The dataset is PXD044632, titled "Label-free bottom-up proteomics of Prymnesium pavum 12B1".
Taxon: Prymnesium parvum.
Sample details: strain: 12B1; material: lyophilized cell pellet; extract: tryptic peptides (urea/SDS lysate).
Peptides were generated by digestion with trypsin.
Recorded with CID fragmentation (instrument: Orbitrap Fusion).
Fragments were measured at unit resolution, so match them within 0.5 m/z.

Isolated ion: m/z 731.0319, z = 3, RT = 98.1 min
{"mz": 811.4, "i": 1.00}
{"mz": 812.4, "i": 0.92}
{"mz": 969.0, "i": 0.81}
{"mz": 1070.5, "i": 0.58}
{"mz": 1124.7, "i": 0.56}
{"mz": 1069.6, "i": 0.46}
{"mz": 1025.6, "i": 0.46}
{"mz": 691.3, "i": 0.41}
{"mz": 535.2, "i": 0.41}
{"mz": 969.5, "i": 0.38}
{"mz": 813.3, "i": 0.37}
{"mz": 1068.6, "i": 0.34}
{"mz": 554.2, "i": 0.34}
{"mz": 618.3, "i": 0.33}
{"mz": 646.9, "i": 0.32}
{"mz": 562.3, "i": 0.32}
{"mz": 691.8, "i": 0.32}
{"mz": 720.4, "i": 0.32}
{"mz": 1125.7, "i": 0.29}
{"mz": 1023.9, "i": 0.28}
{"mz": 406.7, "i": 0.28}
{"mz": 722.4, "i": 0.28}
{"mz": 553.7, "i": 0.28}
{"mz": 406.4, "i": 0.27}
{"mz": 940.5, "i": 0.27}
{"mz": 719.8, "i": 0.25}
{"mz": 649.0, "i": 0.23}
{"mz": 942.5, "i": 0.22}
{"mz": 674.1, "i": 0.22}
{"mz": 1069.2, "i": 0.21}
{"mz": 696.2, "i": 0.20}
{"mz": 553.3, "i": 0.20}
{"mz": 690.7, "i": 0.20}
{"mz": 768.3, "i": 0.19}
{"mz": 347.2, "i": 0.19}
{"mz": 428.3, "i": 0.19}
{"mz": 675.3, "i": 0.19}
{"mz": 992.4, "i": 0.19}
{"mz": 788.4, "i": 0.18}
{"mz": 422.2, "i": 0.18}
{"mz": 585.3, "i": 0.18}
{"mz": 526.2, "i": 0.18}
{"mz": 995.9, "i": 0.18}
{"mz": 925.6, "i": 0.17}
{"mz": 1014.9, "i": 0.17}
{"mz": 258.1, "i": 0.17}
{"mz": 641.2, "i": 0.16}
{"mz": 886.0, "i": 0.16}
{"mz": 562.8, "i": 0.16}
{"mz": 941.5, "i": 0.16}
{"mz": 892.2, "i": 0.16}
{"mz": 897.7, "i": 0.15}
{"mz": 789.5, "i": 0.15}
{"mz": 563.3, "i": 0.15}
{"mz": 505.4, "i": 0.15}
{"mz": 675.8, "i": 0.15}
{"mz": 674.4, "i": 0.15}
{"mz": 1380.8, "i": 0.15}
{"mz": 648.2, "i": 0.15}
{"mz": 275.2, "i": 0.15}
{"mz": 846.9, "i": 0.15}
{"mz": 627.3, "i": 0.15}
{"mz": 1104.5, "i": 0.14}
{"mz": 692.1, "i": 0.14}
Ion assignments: 811.4 = y6; 691.3 = b14^2; 1068.6 = y8; 562.3 = b12^2; 406.4 = y6^2; 940.5 = y7; 553.3 = b12-H2O^2; 422.2 = y3; 585.3 = y4; 941.5 = y7 iso1; 1380.8 = b14; 275.2 = y2
Plausible peptides:
- LLALGGDPADTVQEPEYFQK	0.90
Mods: none
Error: -4.8 ppm
Explained intensity: 21%
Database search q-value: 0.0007
Protein match: Proteasome subunit beta (AB1Y20_004132, A0AB34J702)
Position in protein: 46-65